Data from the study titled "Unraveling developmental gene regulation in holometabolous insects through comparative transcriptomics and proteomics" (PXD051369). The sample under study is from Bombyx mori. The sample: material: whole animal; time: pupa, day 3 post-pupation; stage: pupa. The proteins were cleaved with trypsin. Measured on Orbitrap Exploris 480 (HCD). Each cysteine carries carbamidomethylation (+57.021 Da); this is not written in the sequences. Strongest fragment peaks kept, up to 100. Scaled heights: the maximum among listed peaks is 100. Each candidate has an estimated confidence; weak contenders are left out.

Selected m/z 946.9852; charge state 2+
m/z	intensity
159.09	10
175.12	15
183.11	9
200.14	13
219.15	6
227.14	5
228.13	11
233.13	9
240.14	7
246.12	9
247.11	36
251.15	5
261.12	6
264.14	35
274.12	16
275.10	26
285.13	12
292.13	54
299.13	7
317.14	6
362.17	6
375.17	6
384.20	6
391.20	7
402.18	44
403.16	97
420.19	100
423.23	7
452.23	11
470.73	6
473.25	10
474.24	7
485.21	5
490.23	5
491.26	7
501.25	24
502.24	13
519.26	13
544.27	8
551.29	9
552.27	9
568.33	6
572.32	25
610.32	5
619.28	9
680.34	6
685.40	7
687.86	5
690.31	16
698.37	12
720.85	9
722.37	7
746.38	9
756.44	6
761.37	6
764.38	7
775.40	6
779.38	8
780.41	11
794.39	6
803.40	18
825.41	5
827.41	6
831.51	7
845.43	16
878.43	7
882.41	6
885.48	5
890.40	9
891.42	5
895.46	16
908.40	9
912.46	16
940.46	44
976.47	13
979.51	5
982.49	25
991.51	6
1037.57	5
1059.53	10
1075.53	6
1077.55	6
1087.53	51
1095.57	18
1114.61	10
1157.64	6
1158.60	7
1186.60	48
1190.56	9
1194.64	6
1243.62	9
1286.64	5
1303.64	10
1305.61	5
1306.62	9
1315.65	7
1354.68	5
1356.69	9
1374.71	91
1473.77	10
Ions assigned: 200.14 is QV-CO internal, 228.13 is QV internal, 233.13 is PY-CO internal, 251.15 is LH internal, 261.12 is PY internal, 264.14 is a(2)+, 274.12 is b(2)-H2O+, 275.10 is b(2)-NH3+, 285.13 is HF internal, 292.13 is b(2)+, 362.17 is PYT internal, 384.20 is HFV internal, 391.20 is YQV internal, 402.18 is b(3)-H2O+, 403.16 is b(3)-NH3+, 420.19 is b(3)+, 490.23 is PYTQ internal, 491.26 is a(4)+, 501.25 is b(4)-H2O+, 502.24 is b(4)-NH3+, 519.26 is b(4)+, 572.32 is y(5)+, 619.28 is PYTQE internal, 685.40 is y(6)+, 687.86 is y(12)++, 690.31 is PYTQEA internal, 720.85 is b(12)-H2O++, 756.44 is y(7)+, 761.37 is b(6)-H2O+, 779.38 is b(6)+, 794.39 is b(13)-H2O++, 803.40 is b(13)++, 885.48 is y(8)+, 1114.61 is y(10)+, 1190.56 is b(10)-H2O+, 1303.64 is b(11)-H2O+, 1356.69 is y(12)-H2O+, 1374.71 is y(12)+, 1473.77 is y(13)+
Matches:
1) QYQVPYTQEALHFVGL - 99%
PTMs: none
Chemical formula: C89H129N21O25
Share of listed intensity explained: 54%
Bond coverage: 9 of 15
Termini: one end was not made by the enzyme
Residues the ladder does not order: Q1-Y2, P5-Y6, T7-Q8, H12-F13, V14-L16